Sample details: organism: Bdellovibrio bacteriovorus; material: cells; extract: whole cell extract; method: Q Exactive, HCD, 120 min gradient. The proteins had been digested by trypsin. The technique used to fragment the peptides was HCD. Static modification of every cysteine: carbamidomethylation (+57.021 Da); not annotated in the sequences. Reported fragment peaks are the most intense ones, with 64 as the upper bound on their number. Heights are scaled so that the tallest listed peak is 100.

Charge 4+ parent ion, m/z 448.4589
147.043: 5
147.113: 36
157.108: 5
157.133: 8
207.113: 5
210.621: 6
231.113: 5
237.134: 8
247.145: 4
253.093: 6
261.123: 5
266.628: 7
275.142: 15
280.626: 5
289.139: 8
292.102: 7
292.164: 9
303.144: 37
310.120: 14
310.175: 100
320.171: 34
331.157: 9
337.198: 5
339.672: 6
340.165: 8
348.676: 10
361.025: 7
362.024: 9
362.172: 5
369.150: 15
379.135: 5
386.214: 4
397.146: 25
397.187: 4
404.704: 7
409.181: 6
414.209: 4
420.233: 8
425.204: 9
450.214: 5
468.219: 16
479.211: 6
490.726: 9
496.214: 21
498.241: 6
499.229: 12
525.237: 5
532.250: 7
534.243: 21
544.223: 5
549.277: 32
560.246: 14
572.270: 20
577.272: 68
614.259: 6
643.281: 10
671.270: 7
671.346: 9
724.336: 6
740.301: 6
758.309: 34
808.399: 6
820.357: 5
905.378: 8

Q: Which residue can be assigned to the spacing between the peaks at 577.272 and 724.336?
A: Gap of 147.064 observed, consistent with residue mass 147.068 for phenylalanine (F).

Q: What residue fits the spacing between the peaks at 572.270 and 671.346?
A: Gap: 99.076 | Match: valine (V) | Residue mass: 99.068

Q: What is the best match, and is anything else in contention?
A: YRQEFSGDHVFDYK, secure

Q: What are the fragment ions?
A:
mz,ion
147.11,y1
310.18,y2
425.20,y3
572.27,y4
671.35,y5
808.40,y6
404.70,y6 2+
490.73,y8 2+
534.24,y9 2+
320.17,b2
577.27,b4
289.14,b4 2+
724.34,b5
292.16,y2-H2O
525.24,y9-H2O 2+
303.14,b2-NH3
560.25,b4-NH3
280.63,b4-NH3 2+
397.19,b6-H2O 2+
420.23,a3
549.28,a4
237.13,int(HV)
247.15,int(VF)
253.09,int(DH)
362.17,int(VFD)
397.15,int(SGDH)
409.18,int(GDHV)
414.21,int(RQE)
499.23,int(DHVF)

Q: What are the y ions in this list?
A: y1, y2, y3, y4, y5, y6, y8 and y9.

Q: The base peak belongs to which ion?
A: The m/z 310.175 peak is y2, meaning the last 2 residues (YK), charge 1+.